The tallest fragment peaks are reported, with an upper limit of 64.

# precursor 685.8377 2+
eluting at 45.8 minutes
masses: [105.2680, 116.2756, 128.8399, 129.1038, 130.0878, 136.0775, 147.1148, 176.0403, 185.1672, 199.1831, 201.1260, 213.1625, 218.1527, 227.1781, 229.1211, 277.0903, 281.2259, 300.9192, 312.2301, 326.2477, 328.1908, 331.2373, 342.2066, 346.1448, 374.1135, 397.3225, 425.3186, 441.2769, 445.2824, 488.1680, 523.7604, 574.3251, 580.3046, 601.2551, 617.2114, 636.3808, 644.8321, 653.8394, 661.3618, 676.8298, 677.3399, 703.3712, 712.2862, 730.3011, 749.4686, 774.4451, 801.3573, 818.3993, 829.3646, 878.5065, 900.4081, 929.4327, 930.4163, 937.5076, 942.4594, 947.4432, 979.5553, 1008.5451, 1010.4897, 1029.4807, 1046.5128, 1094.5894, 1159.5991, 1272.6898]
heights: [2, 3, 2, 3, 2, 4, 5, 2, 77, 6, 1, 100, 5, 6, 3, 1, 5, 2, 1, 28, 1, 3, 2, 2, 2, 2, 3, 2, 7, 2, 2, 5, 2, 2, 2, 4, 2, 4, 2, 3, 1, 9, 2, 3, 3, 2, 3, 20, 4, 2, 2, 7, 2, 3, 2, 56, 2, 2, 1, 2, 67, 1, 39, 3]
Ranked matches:
1) [Formyl]-M[Oxidation]TDTEIFDKVK: 30%
2) M[Oxidation]T[Formyl]DTEIFDKVK: 10%
3) another sequence or form: 60%
Precursor neutral mass: 1369.661 Da
Labelled peaks, taking the likeliest candidate: 147.1148 is y1, 636.3808 is y5, 749.4686 is y6, 878.5065 is y7, 979.5553 is y8, 1094.5894 is y9, 176.0403 is b1, 277.0903 is b2, 129.1038 is y1-H2O, 130.0878 is y1-NH3, 653.8394 is prec-CH4SO^2, 676.8298 is prec-H2O^2

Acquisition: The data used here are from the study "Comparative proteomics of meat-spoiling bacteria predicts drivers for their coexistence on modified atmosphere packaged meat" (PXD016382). Sample conditions: material: bacterial cells; medium: meat simulation medium; time: exponential growth phase. For digestion, trypsin was used. Mass spectrometer Q Exactive HF-X, fragmentation HCD.